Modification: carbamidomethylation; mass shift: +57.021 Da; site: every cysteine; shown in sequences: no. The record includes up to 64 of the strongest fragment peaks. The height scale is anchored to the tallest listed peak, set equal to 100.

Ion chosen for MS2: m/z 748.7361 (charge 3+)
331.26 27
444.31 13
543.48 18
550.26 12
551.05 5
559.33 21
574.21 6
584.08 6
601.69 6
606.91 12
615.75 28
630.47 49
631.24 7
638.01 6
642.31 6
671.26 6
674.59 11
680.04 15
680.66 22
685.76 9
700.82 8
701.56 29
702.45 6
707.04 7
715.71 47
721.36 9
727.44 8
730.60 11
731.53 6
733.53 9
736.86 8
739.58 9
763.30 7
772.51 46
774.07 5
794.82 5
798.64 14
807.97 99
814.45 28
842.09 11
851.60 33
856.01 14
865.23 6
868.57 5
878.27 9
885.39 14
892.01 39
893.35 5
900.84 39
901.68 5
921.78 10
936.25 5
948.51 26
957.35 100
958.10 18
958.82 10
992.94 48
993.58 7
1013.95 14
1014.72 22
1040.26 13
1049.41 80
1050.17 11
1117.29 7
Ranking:
- SM[+15.9949]TGHM[+15.9949]LGAAGAIEAIASVLALK: 90%
Mods: oxidation on M2 and oxidation on M6
Molecular formula: C96H166N26O31S2
Precursor mass error: +9.4 ppm
Intensity explained: 73%
Bonds covered: 11 of 22
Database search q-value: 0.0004
From protein: 3-oxoacyl-[acyl-carrier-protein] synthase 2 (fabF, A0A1F2PDR8)
Observed mass: 2243.186 Da
Residues whose order the peaks leave open: S1-A12
Matched peaks:
ion	m/z
y3	331.26
y4	444.31
y5	543.48
y6	630.47
y7	701.56
y8	814.45
y9	885.39
y10	1014.72
b12^2	559.33
b13^2	615.75
b14^2	680.66
b15^2	715.71
b16^2	772.51
b17^2	807.97
b18^2	851.60
b19^2	900.84
b20^2	957.35
b21^2	992.94
b22^2	1049.41
y9-NH3	868.57
b12-H2O^2	550.26
b13-H2O^2	606.91
b15-H2O^2	707.04
b19-H2O^2	892.01
b20-H2O^2	948.51
y7 iso1	702.45

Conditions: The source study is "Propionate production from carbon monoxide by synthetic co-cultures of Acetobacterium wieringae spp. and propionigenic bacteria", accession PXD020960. Species listed for the study: Acetobacterium wieringae and Anaerotignum neopropionicum DSM 3847. Conditions of this sample: strain: Acetobacterium wieringae strain JM + Anaerotignum neopropionicum DSM 3847; material: cell pellet; treatment: carbon monoxide with 20 mM acetate; medium: basal medium with 1 mM formate, 0.1 g/L yeast extract, 20 mM acetate, CO/N2/CO2 (50:30:20) headspace; time: day 4; extract: SDS lysate, in-gel trypsin digest; fraction: gel slice 2. The sample was digested using trypsin. The mass spectrometer used was LTQ Orbitrap, with CID as the fragmentation method. Fragment tolerance: 0.5 m/z.